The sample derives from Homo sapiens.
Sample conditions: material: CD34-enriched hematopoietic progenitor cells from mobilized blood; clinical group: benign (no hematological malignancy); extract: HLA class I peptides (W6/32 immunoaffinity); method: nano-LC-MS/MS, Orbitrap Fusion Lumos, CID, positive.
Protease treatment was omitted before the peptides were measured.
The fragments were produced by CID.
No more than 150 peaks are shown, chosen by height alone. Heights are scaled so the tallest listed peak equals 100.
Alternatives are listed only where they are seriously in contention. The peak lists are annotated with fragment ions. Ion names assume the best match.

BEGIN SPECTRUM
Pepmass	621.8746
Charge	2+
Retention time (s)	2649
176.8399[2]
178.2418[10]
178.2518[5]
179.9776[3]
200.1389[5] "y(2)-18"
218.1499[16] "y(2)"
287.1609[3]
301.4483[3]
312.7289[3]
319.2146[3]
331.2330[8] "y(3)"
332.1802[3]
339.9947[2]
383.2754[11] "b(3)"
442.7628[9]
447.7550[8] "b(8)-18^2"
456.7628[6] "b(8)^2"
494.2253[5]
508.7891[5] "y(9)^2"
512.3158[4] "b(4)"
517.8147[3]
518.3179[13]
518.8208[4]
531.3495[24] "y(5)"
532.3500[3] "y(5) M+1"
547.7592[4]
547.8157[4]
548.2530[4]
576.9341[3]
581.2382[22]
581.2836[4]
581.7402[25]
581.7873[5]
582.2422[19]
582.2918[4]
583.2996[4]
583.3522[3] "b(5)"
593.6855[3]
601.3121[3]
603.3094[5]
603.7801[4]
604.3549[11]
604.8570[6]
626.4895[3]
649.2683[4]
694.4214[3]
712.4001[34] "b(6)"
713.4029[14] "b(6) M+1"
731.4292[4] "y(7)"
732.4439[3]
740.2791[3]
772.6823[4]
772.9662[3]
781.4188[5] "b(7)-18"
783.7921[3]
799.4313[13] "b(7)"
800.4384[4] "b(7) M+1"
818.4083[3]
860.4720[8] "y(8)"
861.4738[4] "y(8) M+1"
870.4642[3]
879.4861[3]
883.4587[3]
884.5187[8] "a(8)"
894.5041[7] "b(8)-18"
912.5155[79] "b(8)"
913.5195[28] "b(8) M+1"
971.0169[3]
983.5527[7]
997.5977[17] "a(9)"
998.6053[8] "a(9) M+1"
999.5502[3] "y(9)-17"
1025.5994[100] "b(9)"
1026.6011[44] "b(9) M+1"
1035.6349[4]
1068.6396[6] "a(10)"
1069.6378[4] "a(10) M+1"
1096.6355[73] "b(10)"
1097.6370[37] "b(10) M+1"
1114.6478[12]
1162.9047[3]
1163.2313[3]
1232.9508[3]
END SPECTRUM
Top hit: LLREAESLIAK (99%)
Modifications: none
Molecular formula: C55H99N15O17
Error: +0.2 ppm
Bonds covered: 9 of 10
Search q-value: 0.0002
Species: Homo sapiens
Neutral mass: 1241.735 Da
Order not fixed by the main ion series: none